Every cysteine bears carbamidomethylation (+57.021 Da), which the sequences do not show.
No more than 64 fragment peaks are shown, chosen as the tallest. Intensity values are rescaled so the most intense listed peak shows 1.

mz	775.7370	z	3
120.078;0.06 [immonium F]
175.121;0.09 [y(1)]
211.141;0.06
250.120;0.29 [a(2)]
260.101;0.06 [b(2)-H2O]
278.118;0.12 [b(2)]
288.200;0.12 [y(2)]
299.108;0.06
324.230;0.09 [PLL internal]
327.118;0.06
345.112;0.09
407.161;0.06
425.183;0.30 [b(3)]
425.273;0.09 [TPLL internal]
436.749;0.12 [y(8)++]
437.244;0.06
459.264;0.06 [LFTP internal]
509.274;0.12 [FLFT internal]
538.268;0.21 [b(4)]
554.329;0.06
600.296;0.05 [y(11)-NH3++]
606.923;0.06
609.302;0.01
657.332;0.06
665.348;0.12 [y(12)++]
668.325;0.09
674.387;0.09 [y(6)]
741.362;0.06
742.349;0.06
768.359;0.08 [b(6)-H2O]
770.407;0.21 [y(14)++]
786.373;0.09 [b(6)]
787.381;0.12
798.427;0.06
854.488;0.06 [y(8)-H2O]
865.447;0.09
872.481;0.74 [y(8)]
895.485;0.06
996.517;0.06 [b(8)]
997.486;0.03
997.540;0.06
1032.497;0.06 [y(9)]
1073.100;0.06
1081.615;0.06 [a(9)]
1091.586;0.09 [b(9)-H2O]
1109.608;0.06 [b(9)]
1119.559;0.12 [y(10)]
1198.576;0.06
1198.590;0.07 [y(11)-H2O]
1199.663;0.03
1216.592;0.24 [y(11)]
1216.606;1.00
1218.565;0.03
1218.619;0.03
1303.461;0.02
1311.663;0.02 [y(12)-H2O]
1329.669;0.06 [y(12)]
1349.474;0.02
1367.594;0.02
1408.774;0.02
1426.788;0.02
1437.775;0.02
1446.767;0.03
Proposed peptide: NYFLFTPLLPSCPTGTVEIR (near certain, 99%)
PTMs: only the fixed ones
Observed mass: 2324.189 Da
Order taken from the database: N1-Y2, F5-T6, P7-L8, P13-T14, G15-E18

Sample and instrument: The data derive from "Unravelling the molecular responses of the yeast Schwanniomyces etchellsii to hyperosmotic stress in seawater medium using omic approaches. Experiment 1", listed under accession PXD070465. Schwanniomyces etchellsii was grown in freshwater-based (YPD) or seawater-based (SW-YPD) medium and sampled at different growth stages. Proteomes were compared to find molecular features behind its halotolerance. Conditions of this sample: organism: Schwanniomyces etchellsii; strain: CECT 11406; material: yeast cells. Proteins were cut into peptides with trypsin. Mass spectrometer: TripleTOF 6600+.